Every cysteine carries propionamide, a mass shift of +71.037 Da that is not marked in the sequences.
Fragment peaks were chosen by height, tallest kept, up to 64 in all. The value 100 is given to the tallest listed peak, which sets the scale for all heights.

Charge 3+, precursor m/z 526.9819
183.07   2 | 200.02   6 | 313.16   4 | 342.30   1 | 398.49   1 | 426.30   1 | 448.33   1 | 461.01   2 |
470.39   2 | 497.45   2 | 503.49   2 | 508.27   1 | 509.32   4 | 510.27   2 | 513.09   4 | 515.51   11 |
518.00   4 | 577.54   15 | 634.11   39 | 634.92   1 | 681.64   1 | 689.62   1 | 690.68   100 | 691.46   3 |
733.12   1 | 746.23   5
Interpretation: AQLIEEVIRPALAR [0.99]
Share of listed intensity explained: 84%
Bonds covered: 5 of 13
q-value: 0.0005
Residues the ladder does not order: E6-R14
What each peak is: 183.07 b2-NH3 | 200.02 b2 | 313.16 b3 | 503.49 y13+++ | 509.32 y5-H2O | 510.27 y5-H2O isotope | 513.09 y9++ | 518.00 b9-H2O++ | 577.54 y10++ | 634.11 y11++ | 690.68 y12++

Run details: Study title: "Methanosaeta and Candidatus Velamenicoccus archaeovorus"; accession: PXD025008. Conditions of this sample: run type: fraction series; organism: Methanosaeta and Candidatus Velamenicoccus archaeovorus (enrichment culture); material: cells; medium: methanogenic medium with limonene as carbon source; fraction: gel slice 10. The digest was prepared with trypsin. The peptide ions were fragmented by CID; the mass spectrometer was LTQ Orbitrap Velos. MS2 resolution: low (0.5 m/z tolerance).